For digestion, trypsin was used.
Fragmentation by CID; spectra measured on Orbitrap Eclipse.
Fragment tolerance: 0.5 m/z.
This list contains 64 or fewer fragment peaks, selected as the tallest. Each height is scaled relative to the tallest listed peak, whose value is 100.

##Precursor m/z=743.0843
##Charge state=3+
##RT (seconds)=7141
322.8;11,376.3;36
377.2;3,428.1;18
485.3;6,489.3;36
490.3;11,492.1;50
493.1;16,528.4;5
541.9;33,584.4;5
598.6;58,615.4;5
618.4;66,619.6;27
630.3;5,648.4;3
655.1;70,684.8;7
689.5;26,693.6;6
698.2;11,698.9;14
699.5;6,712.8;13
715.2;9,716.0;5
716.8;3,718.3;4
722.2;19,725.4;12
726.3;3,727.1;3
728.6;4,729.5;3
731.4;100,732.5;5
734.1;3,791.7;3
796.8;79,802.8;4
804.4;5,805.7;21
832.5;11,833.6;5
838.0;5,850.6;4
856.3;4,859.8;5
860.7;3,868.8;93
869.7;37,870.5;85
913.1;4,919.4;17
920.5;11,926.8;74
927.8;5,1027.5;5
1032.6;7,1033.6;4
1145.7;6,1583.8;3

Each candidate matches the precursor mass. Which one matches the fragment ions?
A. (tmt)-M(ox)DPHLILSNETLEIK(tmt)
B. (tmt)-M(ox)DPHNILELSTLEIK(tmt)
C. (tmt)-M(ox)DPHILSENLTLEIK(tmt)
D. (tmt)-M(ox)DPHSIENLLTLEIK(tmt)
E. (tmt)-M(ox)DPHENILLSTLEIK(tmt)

E, that is, (tmt)-M(ox)DPHENILLSTLEIK(tmt). Series b and y, matched ions: 13 for A, 17 for B, 14 for C, 14 for D and 21 for E.

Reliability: confident, 99%
Peak assignments: y1 at 376.3 | b5++ at 428.1 | b6++ at 485.3 | y2 at 489.3 | y2 M+1 at 490.3 | b2 at 492.1 | b2 M+1 at 493.1 | b7++ at 541.9 | b8++ at 598.6 | y3 at 618.4 | y3 M+1 at 619.6 | y9++ at 630.3 | b9++ at 655.1 | b10-H2O++ at 689.5 | b10++ or a4 at 698.2 | b4 at 726.3 | y4 at 731.4 | y4 M+1 at 732.5 | b12-H2O++ or b12-NH3++ at 796.8 | b12++ at 805.7 | y5 at 832.5 | y5 M+1 at 833.6 | y13++ at 868.8 | y6 at 919.4 | y6 M+1 at 920.5 | b14++ at 926.8 | y7 at 1032.6 | y7 M+1 at 1033.6 | y8 at 1145.7